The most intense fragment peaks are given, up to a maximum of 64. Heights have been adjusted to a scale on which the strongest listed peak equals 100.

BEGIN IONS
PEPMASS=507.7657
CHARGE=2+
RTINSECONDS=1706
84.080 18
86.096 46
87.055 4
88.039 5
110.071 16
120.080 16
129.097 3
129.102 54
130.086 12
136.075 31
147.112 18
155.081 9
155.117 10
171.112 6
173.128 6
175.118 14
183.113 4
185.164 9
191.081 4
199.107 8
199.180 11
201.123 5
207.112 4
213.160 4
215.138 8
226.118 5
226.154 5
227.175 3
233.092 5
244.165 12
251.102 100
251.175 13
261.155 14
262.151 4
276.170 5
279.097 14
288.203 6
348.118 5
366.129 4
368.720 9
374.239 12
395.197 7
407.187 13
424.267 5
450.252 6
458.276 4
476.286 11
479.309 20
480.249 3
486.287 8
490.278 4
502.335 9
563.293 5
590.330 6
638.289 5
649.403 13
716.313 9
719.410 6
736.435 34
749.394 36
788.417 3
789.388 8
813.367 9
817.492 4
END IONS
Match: DYSFKLNK
Match confidence: confident, 99%
Mods: none; Precursor error: -1.3 ppm; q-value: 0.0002; Taxon: Prevotella intermedia; Measured neutral mass: 1013.517 Da
Identified fragments:
147.112: y1
261.155: y2
374.239: y3
502.335: y4
649.403: y5
736.435: y6
368.720: y6++
450.252: y7++
279.097: b2
366.129: b3
129.102: y1-H2O
130.086: y1-NH3
719.410: y6-NH3
348.118: b3-H2O
88.039: a1
251.102: a2
276.170: FK internal
476.286: SFKL internal
84.080: immonium K-NH3
86.096: immonium L/I
87.055: immonium N
120.080: immonium F
136.075: immonium Y

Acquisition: The material is from Prevotella intermedia ATCC 25611 = DSM 20706. Experimental condition: strain: ATCC 25611; medium: brain-heart infusion and tryptic soy broth with hemin, vitamin K and cysteine; time: 24 h growth. The peptides come from proteins digested with trypsin. The spectra were recorded on Orbitrap Fusion Lumos.